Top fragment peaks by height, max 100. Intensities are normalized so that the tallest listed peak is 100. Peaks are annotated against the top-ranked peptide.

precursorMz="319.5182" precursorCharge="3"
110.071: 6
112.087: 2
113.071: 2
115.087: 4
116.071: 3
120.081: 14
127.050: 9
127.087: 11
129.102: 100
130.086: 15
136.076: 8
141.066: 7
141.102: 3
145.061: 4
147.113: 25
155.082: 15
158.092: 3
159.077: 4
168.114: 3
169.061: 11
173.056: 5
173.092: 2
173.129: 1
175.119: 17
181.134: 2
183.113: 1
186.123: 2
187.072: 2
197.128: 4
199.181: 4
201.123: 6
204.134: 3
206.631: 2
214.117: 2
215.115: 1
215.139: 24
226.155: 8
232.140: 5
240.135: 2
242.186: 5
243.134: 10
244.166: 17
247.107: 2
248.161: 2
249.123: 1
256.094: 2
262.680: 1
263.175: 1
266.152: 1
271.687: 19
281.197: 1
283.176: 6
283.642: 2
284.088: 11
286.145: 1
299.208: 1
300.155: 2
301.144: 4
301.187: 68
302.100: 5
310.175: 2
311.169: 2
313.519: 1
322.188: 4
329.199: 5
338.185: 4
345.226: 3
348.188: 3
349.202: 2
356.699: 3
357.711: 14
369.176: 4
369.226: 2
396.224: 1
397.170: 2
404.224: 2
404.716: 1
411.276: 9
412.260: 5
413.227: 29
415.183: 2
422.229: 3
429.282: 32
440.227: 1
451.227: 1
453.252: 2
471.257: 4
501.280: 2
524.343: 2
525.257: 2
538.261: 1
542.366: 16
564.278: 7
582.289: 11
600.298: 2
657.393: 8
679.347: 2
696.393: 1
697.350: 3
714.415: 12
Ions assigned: 129.102 = y1-H2O; 301.187 = y3; 429.282 = y4; 413.227 = y8-H2O++; 147.113 = y1; 215.139 = a2; 271.687 = y5++; 244.166 = y2; 542.366 = y5; 130.086 = y1-NH3; 155.082 = internal GP; 357.711 = y7++; 714.415 = y7; 169.061 = internal EG-H2O; 127.087 = internal GP-CO; 284.088 = internal EGD-H2O; 243.134 = b2; 226.155 = y2-H2O; 657.393 = y6; 283.176 = y3-H2O; 329.199 = y6++; 302.100 = internal EGD; 173.056 = internal GD; 242.186 = internal LK; 412.260 = y4-NH3; 145.061 = internal GD-CO; 159.077 = internal EG-CO; 348.188 = b7-H2O++; 422.229 = y8++; 300.155 = b3; 206.631 = y4-NH3++; 397.170 = b4-H2O; 186.123 = internal KG; 415.183 = b4; 187.072 = internal EG; 263.175 = y5-NH3++; 299.208 = internal LKG
Possible peptides:
  LEGDLKGPK | tentative, 50%
  IEGDLKGPK | tentative, 50%

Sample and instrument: Biological source: Homo sapiens. The sample: material: integrin adhesion complexes from keratinocytes; time: 72 h culture; extract: DTBP-crosslinked integrin adhesion complex isolation, in-gel trypsin digestion. The digesting enzyme was trypsin. MS used: Q Exactive HF.